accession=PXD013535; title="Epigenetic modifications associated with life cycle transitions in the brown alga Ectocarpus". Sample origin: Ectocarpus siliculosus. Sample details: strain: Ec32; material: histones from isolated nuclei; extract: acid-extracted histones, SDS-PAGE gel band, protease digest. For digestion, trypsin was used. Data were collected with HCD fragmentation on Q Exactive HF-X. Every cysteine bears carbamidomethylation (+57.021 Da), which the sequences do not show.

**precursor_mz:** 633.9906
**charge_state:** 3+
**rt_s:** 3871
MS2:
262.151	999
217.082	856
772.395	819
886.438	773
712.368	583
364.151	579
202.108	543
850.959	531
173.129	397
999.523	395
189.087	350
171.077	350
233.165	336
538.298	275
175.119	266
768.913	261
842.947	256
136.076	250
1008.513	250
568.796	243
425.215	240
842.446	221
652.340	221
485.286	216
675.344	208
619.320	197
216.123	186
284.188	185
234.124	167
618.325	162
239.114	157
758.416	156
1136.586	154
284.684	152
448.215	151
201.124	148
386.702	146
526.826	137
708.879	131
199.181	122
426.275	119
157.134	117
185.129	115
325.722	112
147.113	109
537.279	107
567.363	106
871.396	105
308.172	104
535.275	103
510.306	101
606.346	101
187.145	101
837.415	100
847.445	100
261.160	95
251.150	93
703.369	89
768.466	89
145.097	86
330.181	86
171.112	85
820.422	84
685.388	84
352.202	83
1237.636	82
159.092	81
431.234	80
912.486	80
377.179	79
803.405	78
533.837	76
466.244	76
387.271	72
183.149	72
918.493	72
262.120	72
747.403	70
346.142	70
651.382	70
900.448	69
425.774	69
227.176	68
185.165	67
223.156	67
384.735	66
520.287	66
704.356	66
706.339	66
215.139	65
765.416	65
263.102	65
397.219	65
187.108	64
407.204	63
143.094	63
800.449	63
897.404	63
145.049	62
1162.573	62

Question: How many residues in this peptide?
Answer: The peptide is 18 residues long.

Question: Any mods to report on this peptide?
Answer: No, none to report.

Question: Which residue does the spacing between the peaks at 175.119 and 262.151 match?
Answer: The gap is 87.032, which matches serine (S), residue mass 87.032.

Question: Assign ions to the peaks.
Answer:
- internal IA-CO, 157.134
- internal GI, 171.112
- internal IS-CO, 173.129
- y_1, 175.119
- internal IA, 185.129
- internal SV, 187.108
- a_2, 189.087
- internal IS, 201.124
- b_2, 217.082
- internal HI-CO, 223.156
- internal FI-CO, 233.165
- internal TH, 239.114
- internal HI, 251.150
- internal FI, 261.160
- y_2, 262.151
- internal DF, 263.102
- b_3-H2O, 346.142
- internal THI, 352.202
- b_3, 364.151
- y_3, 377.179
- y_8(2+), 386.702
- internal SVTH, 425.215
- y_4, 448.215
- internal THIN, 466.244
- y_11(2+), 568.796
- y_6, 618.325
- y_12(2+), 619.320
- y_7, 675.344
- y_14-H2O(2+), 703.369
- y_14(2+), 712.368
- y_15(2+), 768.913
- y_8, 772.395
- y_16(2+), 842.446
- y_16(2+) iso1, 842.947
- y_9, 886.438
- y_10, 999.523
- y_11, 1136.586
- y_12, 1237.636

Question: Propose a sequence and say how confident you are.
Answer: TDFISVTHINPGGIADSR - 99%

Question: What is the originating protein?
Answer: START domain-containing protein (Esi_0000_0067, D8LAW9), residues 427 to 444.

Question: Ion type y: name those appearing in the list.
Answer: y1, y2, y3, y4, y6, y7, y8, y9, y10, y11, y12, y14, y15 and y16.

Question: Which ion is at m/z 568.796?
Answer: The m/z 568.796 peak is y_11(2+), meaning the last 11 residues (HINPGGIADSR), charge 2+.

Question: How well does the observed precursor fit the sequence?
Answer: m/z calculated: 633.9902. Resulting error: +0.7 ppm.